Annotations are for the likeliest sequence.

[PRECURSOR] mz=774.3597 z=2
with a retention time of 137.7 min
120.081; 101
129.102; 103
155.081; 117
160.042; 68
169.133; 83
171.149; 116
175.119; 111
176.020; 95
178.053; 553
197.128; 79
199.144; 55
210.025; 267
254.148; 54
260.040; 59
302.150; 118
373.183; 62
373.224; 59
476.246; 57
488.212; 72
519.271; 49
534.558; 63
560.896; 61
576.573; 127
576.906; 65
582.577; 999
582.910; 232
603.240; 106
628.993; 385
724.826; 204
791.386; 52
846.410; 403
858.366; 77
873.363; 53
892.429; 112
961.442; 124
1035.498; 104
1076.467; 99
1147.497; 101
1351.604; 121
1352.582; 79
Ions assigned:
* 175.119 = y1 +R
* 519.271 = y4 +LAC(cam)
* 846.410 = y7 +PTE
* 961.442 = y8 +D
* 1076.467 = y9 +D
* 1147.497 = y10 +A
* 1351.604 = y12 +GF
* 724.826 = y13^2 +P
* 197.128 = b2 +VP
* 254.148 = b3 +G
* 169.133 = a2
* 302.150 = int. PGF
* 373.183 = int. PGFA
* 488.212 = int. PGFAD
* 603.240 = int. PGFADD
* 120.081 = immonium F
Likeliest peptide: VPGFADDPTELAC(cam)R (prob. 99%)
PTMs: carbamidomethylation on C13 | Precursor error: -2.4 ppm | Share of listed intensity explained: 32% | Cleavages seen: 9 of 13 | Protein match: Prostaglandin F2 receptor negative regulator (PTGFRN, Q9P2B2) | Position in protein: 417-430 | Organism: Homo sapiens | Observed mass: 1546.705 Da | Residues the ladder does not order: P8-E10, L11-C13

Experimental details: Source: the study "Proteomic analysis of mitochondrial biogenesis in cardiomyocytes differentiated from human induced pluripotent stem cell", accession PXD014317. The study's record names Homo sapiens and Mus musculus. Sample conditions: material: iPSC-derived cardiomyocytes; time: day 105 of differentiation; extract: mitochondria-enriched protein extract. The enzyme used for digestion was trypsin. The instrument was Q Exactive.